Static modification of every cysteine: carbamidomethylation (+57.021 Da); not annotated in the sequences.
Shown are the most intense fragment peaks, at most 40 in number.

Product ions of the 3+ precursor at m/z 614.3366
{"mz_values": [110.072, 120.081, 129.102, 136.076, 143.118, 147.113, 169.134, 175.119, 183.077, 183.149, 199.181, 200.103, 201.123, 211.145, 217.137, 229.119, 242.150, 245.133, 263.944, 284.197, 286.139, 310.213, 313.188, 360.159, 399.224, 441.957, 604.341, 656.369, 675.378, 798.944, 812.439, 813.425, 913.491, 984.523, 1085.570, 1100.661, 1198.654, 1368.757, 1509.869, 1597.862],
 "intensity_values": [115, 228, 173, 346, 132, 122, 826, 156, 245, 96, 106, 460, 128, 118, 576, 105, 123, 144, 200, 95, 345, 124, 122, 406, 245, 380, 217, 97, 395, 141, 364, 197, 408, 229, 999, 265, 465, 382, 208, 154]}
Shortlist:
1) LMDLGLITATHAALSSAR (99%)
Mods: none; Formula: C79H137N23O25S; Share of listed intensity explained: 57%; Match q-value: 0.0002; Protein match: Post-transcriptional regulator MKT1L (MKT1L, Q38C92); Position in protein: 609-626
Assigned peaks:
* 110.072 = H immonium
* 175.119 = y1
* 201.123 = internal LS
* 217.137 = a2
* 229.119 = internal DL
* 245.133 = b2
* 284.197 = internal LGL
* 286.139 = internal DLG
* 360.159 = b3
* 399.224 = internal DLGL
* 604.341 = y6
* 656.369 = y13^2
* 675.378 = y7
* 798.944 = y16^2
* 812.439 = y8
* 913.491 = y9
* 984.523 = y10
* 1085.570 = y11
* 1198.654 = y12
* 1368.757 = y14

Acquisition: Sample source (organism): Trypanosoma brucei. Sample details: material: cells; time: bloodstream form. The proteins had been digested by trypsin. Mass spectrometer: Q Exactive. Where isotope peaks gave a fragment's charge, it was converted to its singly charged m/z.